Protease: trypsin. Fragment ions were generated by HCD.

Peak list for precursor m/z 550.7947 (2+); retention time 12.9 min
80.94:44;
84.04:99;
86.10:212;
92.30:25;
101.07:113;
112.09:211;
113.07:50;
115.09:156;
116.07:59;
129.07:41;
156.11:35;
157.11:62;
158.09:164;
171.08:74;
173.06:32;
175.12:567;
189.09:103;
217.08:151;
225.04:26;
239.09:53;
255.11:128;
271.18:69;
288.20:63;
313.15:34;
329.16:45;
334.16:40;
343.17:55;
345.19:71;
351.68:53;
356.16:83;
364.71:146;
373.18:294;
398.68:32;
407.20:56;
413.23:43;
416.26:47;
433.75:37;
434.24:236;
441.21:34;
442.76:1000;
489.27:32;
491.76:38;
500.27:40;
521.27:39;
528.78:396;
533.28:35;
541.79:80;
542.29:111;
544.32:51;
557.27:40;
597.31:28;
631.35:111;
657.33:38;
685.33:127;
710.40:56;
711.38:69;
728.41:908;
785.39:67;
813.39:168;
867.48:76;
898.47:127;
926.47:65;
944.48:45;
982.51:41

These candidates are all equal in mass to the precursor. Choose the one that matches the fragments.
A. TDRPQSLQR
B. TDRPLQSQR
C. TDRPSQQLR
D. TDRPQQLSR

C (TDRPSQQLR).

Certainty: 99%
Ions assigned:
175.12: y1
288.20: y2
416.26: y3
544.32: y4
631.35: y5
728.41: y6
364.71: y6 2+
442.76: y7 2+
500.27: y8 2+
217.08: b2
373.18: b3
557.27: b5
685.33: b6
343.17: b6 2+
813.39: b7
407.20: b7 2+
926.47: b8
157.11: y1-H2O
158.09: y1-NH3
271.18: y2-NH3
710.40: y6-H2O
711.38: y6-NH3
867.48: y7-NH3
433.75: y7-H2O 2+
434.24: y7-NH3 2+
982.51: y8-NH3
491.76: y8-NH3 2+
356.16: b3-NH3
334.16: b6-H2O 2+
398.68: b7-NH3 2+
189.09: a2
345.19: a3
657.33: a6
785.39: a7
898.47: a8
541.79: prec-H2O 2+
542.29: prec-NH3 2+
313.15: int(PSQ)
441.21: int(PSQQ)
84.04: Q-NH3 immonium
86.10: L/I immonium
101.07: Q immonium
112.09: R-NH3 immonium